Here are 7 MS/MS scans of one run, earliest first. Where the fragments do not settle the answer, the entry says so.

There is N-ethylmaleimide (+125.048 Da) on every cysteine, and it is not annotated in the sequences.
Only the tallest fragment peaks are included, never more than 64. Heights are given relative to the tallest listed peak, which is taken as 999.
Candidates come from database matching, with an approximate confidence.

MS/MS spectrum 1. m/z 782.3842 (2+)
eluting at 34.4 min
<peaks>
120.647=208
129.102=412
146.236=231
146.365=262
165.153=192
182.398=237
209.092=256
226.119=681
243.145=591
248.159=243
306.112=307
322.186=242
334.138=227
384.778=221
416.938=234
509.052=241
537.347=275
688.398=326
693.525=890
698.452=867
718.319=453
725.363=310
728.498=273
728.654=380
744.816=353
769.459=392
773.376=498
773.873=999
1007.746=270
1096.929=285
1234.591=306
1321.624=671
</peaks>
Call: NKSN(deam)GTSADVGANVTK (prob. 80%)
Identified fragments: 129.102 y1-18; 226.119 b2-17; 243.145 b2; 248.159 y2; 688.398 y7; 725.363 y15^2+; 773.376 precursor-18^2+; 773.873 precursor-17^2+; 1234.591 y13; 1321.624 y14

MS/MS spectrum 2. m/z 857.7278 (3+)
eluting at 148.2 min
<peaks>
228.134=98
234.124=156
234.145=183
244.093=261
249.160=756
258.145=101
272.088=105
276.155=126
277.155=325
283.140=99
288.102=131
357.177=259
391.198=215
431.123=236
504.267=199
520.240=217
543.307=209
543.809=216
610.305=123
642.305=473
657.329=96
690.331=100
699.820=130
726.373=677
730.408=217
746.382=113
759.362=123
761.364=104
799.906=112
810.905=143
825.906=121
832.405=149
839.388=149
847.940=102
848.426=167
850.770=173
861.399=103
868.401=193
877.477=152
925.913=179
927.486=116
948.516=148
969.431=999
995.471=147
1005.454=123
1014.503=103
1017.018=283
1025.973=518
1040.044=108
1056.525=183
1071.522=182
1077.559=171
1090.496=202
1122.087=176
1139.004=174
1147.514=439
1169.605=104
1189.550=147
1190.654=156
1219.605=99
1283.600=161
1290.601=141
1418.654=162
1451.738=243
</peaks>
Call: YLNELSDSMVQTGHYAAADVEEK selected as M+1 (prob. 99%)
Identified fragments: 228.134 internal LN; 244.093 internal NE; 249.160 a2; 258.145 y2-18; 276.155 y2; 277.155 b2; 357.177 internal LNE; 391.198 b3; 504.267 y4; 520.240 b4; 690.331 y6; 759.362 y14^2+; 761.364 y7; 832.405 y8; 868.401 y16^2+; 925.913 y17^2+; 969.431 y18^2+; 995.471 y9; 1025.973 y19^2+; 1090.496 y20^2+; 1139.004 b21-18^2+; 1147.514 y21^2+; 1189.550 y11; 1290.601 y12; 1418.654 y13

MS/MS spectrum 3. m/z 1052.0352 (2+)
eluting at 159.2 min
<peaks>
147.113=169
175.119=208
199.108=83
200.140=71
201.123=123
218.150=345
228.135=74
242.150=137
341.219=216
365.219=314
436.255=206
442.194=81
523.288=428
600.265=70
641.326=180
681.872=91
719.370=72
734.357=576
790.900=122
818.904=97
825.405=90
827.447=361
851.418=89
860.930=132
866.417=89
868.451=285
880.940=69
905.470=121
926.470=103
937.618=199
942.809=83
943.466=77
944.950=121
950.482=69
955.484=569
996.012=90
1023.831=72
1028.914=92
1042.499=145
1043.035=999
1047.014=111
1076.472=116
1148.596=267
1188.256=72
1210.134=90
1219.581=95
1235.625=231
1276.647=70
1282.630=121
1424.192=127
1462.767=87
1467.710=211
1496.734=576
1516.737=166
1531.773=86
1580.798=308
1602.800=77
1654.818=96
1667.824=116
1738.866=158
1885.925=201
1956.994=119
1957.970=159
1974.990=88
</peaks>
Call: unidentified

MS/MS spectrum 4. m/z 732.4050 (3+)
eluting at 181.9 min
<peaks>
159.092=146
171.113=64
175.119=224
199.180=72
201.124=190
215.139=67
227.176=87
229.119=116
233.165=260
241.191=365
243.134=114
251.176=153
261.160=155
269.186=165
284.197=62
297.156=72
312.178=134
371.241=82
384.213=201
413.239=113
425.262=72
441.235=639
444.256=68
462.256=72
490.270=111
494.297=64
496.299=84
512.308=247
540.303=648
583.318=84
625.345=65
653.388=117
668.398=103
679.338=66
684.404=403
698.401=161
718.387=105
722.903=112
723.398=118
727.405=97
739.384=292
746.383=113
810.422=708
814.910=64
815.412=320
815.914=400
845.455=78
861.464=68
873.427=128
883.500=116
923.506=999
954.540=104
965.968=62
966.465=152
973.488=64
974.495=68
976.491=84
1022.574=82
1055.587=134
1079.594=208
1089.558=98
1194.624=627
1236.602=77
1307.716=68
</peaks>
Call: GIIELAEVQSVTAAQPAQIGAK selected as M+1 (prob. 60%); GIIELAEVQ(deam)SVTAAQPAQIGAK (prob. 15%)
A deamidated peptide is hard to tell from a heavier isotope of the unmodified one.
Identified fragments (first sequence): 171.113 b2; 201.124 y2-17; 284.197 b3; 413.239 b4; 684.404 y7; 883.500 y9; 954.540 y10; 1055.587 y11

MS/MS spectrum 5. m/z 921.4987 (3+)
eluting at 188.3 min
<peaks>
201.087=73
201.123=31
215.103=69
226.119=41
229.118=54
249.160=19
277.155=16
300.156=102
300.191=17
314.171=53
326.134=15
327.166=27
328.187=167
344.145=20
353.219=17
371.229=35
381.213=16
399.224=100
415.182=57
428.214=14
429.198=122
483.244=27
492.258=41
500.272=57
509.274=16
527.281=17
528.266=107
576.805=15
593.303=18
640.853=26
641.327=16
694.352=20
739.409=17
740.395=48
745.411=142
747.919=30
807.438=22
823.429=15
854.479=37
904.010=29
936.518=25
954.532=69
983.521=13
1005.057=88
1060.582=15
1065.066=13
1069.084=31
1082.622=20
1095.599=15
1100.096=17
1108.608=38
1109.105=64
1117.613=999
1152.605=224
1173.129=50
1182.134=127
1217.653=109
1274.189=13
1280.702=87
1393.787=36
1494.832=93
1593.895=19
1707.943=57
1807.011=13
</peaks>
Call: VDLAEPQTTVNVTIKPTFLTTPYGR selected as M+1 (prob. 99%)
Identified fragments: 201.087 internal AE; 201.123 internal TV; 215.103 b2; 226.119 internal PQ; 229.118 internal DL; 300.156 internal DLA; 300.191 a3; 314.171 internal LAE; 327.166 internal PQT; 328.187 b3; 371.229 a4; 381.213 b4-18; 399.224 b4; 428.214 internal PQTT; 429.198 internal DLAE; 492.258 y4; 500.272 a5; 527.281 internal PQTTV; 528.266 b5; 576.805 y10^2+; 593.303 y5; 640.853 y11^2+; 641.327 internal PQTTVN; 694.352 y6; 739.409 y13-17^2+; 747.919 y13^2+; 807.438 y7; 854.479 y15^2+; 904.010 y16^2+; 954.532 y17^2+; 1005.057 y18^2+; 1060.582 y19-17^2+; 1069.084 y19^2+; 1108.608 y20-18^2+; 1109.105 y20-17^2+; 1117.613 y20^2+; 1152.605 y10; 1173.129 y21-18^2+; 1182.134 y21^2+; 1217.653 y22^2+; 1274.189 y23^2+; 1280.702 y11; 1393.787 y12; 1494.832 y13; 1593.895 y14; 1707.943 y15; 1807.011 y16

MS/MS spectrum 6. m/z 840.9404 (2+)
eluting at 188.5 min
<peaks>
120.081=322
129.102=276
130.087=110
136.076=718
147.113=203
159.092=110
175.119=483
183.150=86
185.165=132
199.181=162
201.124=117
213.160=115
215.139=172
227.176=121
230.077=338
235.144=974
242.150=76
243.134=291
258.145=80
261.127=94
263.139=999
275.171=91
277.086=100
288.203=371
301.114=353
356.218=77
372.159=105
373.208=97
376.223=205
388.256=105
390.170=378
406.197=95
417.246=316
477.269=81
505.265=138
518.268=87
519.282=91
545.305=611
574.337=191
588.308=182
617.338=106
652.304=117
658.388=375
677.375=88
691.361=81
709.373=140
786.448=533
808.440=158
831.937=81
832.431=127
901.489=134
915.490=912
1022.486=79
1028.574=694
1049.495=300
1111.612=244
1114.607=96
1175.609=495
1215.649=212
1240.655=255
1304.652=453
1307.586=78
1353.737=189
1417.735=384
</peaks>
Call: YVLEM(ox)LEQIQELR selected as M+1 (prob. 99%)
Identified fragments: 136.076 immonium Y; 175.119 y1; 185.165 internal VL-28; 213.160 internal VL; 215.139 internal LE-28; 235.144 a2; 242.150 internal QI; 243.134 internal LE; 261.127 internal M(ox)L; 263.139 b2; 277.086 internal EM(ox); 288.203 y2; 372.159 internal LEM(ox)-18; 376.223 b3; 390.170 internal LEM(ox); 417.246 y3; 477.269 a4; 505.265 b4; 545.305 y4; 588.308 y9^2+; 652.304 b5; 658.388 y5; 677.375 y11-64^2+; 709.373 y11^2+; 786.448 y6; 808.440 precursor-64^2+; 915.490 y7; 1022.486 b8; 1028.574 y8; 1111.612 y9-64; 1175.609 y9; 1240.655 y10-64; 1304.652 y10; 1353.737 y11-64; 1417.735 y11

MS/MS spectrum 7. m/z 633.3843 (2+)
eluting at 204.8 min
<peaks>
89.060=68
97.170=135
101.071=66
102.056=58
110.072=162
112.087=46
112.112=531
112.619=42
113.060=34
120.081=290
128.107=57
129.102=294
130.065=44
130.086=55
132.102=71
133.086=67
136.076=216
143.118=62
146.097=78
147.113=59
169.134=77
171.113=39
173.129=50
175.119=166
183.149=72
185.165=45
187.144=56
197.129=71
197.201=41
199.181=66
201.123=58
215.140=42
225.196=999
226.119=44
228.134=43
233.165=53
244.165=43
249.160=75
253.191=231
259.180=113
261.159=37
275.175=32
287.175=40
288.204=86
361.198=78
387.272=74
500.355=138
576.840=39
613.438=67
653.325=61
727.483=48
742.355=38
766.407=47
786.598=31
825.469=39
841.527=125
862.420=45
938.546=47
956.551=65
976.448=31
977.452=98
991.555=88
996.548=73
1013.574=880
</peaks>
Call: (+26)-LLGDNNILVLR (prob. 70%)
Identified fragments: 112.087 immonium R-17; 112.112 a1; 143.118 internal LG-28; 171.113 internal LG; 175.119 y1; 225.196 a2; 228.134 internal NI; 253.191 b2; 288.204 y2; 387.272 y3; 500.355 y4; 613.438 y5; 653.325 b6; 727.483 y6; 766.407 b7; 841.527 y7; 938.546 y8-18; 956.551 y8; 996.548 y9-17; 1013.574 y9

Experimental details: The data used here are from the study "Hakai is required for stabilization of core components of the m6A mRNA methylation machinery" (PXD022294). Species of origin: Drosophila melanogaster. Sample details: strain: S2R+; material: cells; genotype: control knockdown (lacZ dsRNA). The peptides come from proteins digested with trypsin. Acquisition: HCD on Q Exactive Plus.